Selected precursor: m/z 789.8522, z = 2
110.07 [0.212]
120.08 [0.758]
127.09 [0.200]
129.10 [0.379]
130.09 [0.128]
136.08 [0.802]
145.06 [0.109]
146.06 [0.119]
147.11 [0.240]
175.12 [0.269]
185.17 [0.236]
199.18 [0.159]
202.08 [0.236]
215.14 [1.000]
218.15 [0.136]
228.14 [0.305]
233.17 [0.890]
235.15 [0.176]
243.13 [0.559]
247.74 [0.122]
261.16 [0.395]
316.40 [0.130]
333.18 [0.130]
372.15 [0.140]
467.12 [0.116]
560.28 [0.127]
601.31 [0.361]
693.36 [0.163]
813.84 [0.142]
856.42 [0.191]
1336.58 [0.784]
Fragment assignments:
147.11	y1 +K
218.15	y2 +A
333.18	y3 +D
693.36	y6 +NFV
856.42	y7 +Y
1336.58	y11
243.13	b2 +LE
129.10	y1-H2O
130.09	y1-NH3
215.14	a2
120.08	Imm-F
136.08	Imm-Y
Proposed peptides:
1. LESDDYYNFVDAK: 0.99
PTMs: none | Theoretical neutral mass: 1577.6886 Da | Mass error: +0.8 ppm | Bonds covered: 6 of 12 | Observed mass: 1577.690 Da

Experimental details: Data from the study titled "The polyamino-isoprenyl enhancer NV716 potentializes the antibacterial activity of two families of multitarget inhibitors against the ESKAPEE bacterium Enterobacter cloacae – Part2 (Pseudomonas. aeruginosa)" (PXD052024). Source organism: Pseudomonas aeruginosa BWHPSA046. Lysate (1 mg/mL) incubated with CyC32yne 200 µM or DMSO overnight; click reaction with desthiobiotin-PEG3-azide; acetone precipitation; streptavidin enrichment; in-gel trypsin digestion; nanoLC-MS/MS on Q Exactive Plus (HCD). Experimental condition: strain: PAO1; material: total cell lysate; extract: streptavidin enrichment of desthiobiotin-clicked proteins. The sample was digested using trypsin. Acquisition instrument: Q Exactive Plus. The software merged each recognised isotope cluster into one peak at charge 1.